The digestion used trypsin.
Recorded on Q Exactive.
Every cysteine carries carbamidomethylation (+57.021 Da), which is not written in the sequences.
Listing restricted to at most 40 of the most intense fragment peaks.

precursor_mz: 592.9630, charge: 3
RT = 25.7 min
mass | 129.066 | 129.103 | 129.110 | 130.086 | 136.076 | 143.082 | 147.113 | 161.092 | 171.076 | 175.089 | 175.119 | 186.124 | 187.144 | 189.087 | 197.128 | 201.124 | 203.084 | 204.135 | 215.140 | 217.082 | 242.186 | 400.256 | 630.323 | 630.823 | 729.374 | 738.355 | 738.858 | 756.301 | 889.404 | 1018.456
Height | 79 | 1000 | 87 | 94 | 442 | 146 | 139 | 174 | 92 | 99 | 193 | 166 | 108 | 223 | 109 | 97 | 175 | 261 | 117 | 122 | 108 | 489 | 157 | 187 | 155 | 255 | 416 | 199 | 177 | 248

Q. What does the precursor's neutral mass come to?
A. Applying (m/z − 1.00728) × 3 yields 1775.867 Da.

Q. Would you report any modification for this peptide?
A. Modifications to report: none.

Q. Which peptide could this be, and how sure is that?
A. STISEIKECAEEPVGK (very high)

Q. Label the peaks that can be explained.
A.
129.103: y1-H2O
130.086: y1-NH3
147.113: y1
161.092: a2
171.076: b2-H2O
186.124: y2-H2O
189.087: b2
204.135: y2
400.256: y4
630.323: y11++
630.823: y11++ isotope
729.374: y7
738.355: y13++
738.858: y13++ isotope
889.404: y8
1018.456: y9